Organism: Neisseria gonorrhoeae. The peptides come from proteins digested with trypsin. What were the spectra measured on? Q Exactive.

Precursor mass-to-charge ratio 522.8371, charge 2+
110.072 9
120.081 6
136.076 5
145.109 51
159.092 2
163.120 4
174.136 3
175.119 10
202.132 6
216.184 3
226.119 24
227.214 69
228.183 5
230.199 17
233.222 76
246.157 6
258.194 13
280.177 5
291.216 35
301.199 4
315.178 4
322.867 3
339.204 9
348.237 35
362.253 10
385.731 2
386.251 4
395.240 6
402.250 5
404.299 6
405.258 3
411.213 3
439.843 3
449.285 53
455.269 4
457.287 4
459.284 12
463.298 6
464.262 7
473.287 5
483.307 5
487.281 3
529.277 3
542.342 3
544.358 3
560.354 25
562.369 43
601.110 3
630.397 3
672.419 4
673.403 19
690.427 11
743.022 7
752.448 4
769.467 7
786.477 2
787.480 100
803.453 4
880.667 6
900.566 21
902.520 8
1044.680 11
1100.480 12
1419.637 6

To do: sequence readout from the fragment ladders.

At charge 2+, a precursor m/z of 522.8371 gives a neutral mass of 1043.660 Da.

Reading the y ions from the C-terminus, with water plus a proton (19.018) as the start:
y1 291.216: +272.198 = K(+144.10)
y2 348.237: +57.021 = G
y3 449.285: +101.048 = T
y4 562.369: +113.084 = L/I
y5 690.427: +128.058 = Q
y6 787.480: +97.053 = P
From the final y ion to the whole peptide (MH+): 257.19 = L/I with the terminal +144.10

b series, read from the N-terminus, starting from a proton (1.007):
b1 258.194: +257.187 = L/I with the terminal +144.10
b3 483.307: +225.113 = a gap that may be P + Q (this step gives no order)

Answer: the peptide is [+144.1021]-LPQLTGK[+144.1021], with calculated mass 1043.658 Da. Note that the steps do not separate L from I.

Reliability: confident, 99%
Peak identities: y6+ (787.480); y3+ (449.285); whole tag (145.109); y4+ (562.369); y1+ (291.216); y2+ (348.237); int PQ (226.119); y5-NH3+ (673.403); a1+ (230.199); b1+ (258.194); y5+ (690.427); int PQL (339.204); y6-H2O+ (769.467); b3+ (483.307); y5-H2O+ (672.419); y4-H2O+ (544.358); y6-NH3++ (385.731)
Likely interfering peptide: [+144.1021]-VGWPTAK[+144.1021] (2+), giving b2+ (301.199); y2+ (362.253); y3+ (463.298); b3+ (487.281); y4+ (560.354); y6+ (803.453)